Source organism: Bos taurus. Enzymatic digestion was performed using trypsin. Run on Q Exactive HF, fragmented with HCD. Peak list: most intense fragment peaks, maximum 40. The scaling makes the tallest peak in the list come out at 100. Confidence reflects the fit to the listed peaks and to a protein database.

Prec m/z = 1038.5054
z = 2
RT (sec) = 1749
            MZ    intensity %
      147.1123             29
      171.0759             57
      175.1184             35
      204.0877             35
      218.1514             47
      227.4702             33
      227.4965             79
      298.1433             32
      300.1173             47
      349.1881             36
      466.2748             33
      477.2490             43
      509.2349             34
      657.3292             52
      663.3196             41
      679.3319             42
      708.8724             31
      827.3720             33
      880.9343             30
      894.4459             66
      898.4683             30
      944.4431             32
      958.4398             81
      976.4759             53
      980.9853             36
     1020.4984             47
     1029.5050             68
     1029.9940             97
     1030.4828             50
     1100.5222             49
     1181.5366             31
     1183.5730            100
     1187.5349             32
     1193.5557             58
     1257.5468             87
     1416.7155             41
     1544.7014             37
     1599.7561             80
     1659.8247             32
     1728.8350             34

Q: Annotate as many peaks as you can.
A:
147.1123: y1 +K
218.1514: y2 +A
349.1881: y3 +M
477.2490: y4 +Q
976.4759: y9
1416.7155: y13
708.8724: y13^2+
1659.8247: y15 +QD
880.9343: y16^2+ +T
980.9853: y18^2+ +TV
944.4431: b9
1100.5222: b10 +R
1599.7561: b15
298.1433: b3-H2O
1029.5050: precursor-H2O^2+
1029.9940: precursor-NH3^2+

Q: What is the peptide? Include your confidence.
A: DTVTQDNGIRPSSLDQMAK
Conf.: 0.99
Other possibilities: -

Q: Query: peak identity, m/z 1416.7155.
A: The ion y13 accounts for m/z 1416.7155: the last 13 residues (NGIRPSSLDQMAK), charge 1+.

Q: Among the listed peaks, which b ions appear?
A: b9, b10 and b15.

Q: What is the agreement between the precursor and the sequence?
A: Taking 1038.5049 as the calculated m/z, the error equals +0.4 ppm.